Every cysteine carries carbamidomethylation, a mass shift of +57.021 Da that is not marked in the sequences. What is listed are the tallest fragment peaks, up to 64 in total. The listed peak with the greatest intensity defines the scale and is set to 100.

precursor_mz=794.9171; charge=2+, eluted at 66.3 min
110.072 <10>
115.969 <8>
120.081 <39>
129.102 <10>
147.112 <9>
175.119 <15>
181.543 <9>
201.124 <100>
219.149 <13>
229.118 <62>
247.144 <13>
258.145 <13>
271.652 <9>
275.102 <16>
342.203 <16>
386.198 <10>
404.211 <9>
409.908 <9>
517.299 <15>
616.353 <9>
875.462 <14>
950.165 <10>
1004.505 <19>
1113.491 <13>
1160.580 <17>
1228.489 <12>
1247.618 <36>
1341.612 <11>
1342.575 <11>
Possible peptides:
* DIISGVEMQVLQEK (prob. 99%)
Precursor error: +1.2 ppm
Intensity explained: 61%
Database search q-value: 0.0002
From protein: Valine--tRNA ligase, mitochondrial (VARS2, Q5ST30)
Location: 671-684
Order not fixed by the main ion series: D1-I2, G5-V6, M8-V10, Q12-E13
Peak labels:
110.072 <10> ?
115.969 <8> ?
120.081 <39> ?
129.102 <10> y(1)-H2O
147.112 <9> y(1)
175.119 <15> ?
181.543 <9> ?
201.124 <100> a(2)
219.149 <13> ?
229.118 <62> b(2)
247.144 <13> ?
258.145 <13> y(2)-H2O
271.652 <9> ?
275.102 <16> ?
342.203 <16> b(3)
386.198 <10> y(3)-H2O
404.211 <9> y(3)
409.908 <9> ?
517.299 <15> y(4)
616.353 <9> ?
875.462 <14> y(7)
950.165 <10> ?
1004.505 <19> y(8)
1113.491 <13> ?
1160.580 <17> y(10)
1228.489 <12> ?
1247.618 <36> y(11)
1341.612 <11> ?
1342.575 <11> ?

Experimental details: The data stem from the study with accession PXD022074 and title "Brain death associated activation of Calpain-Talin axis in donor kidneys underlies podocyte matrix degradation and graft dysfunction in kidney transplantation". The sample originates from Homo sapiens. Proteolysis: trypsin. The measurements were made on Q Exactive HF.